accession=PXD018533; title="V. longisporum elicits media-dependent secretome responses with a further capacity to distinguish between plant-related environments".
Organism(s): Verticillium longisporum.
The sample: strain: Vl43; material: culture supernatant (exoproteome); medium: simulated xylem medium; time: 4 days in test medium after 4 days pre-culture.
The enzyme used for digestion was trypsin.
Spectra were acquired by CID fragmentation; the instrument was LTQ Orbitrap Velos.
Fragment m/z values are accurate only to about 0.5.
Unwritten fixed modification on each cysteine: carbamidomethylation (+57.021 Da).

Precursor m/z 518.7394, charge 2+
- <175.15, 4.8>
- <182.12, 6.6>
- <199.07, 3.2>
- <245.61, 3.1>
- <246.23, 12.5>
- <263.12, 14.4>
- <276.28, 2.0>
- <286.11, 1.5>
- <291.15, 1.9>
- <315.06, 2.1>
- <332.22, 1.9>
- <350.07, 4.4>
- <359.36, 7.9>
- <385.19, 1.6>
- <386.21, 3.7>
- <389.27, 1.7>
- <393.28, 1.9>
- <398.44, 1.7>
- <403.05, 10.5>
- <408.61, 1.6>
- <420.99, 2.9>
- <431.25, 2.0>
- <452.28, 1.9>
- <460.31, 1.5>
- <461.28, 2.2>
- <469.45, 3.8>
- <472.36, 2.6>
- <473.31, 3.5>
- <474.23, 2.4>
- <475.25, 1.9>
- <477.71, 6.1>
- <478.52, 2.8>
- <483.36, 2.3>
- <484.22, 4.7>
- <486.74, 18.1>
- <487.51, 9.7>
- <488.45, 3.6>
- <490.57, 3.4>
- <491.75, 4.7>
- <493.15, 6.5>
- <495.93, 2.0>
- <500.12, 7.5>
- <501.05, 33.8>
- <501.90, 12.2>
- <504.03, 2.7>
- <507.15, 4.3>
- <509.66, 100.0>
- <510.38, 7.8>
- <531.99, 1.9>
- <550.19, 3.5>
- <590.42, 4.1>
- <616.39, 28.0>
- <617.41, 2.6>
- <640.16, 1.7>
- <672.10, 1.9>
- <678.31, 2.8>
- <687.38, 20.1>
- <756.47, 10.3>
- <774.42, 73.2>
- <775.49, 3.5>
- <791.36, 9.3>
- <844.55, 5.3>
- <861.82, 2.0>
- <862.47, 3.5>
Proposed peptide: DM(+15.99)SAEQIAR
Certainty: near certain, 99%
Modified residues: oxidation on M2; Calculated mass: 1035.4655 Da; Precursor mass error: -1.2 ppm; Intensity explained: 60%; Backbone bonds with an ion: 8 of 8; Measured neutral mass: 1035.464 Da; Order not shown by the fragments: none
Peak assignments: 175.15 is y_1 +R | 246.23 is y_2 +A | 359.36 is y_3 +I | 616.39 is y_5 +EQ | 687.38 is y_6 +A | 774.42 is y_7 +S | 461.28 is y_8++ +M(+15.99) | 263.12 is b_2 +DM(+15.99) | 350.07 is b_3 +S | 550.19 is b_5 +AE | 678.31 is b_6 +Q | 791.36 is b_7 +I | 862.47 is b_8 +A | 756.47 is y_7-H2O | 403.05 is b_4-H2O | 509.66 is prec-H2O++ | 617.41 is y_5 isotope | 775.49 is y_7 isotope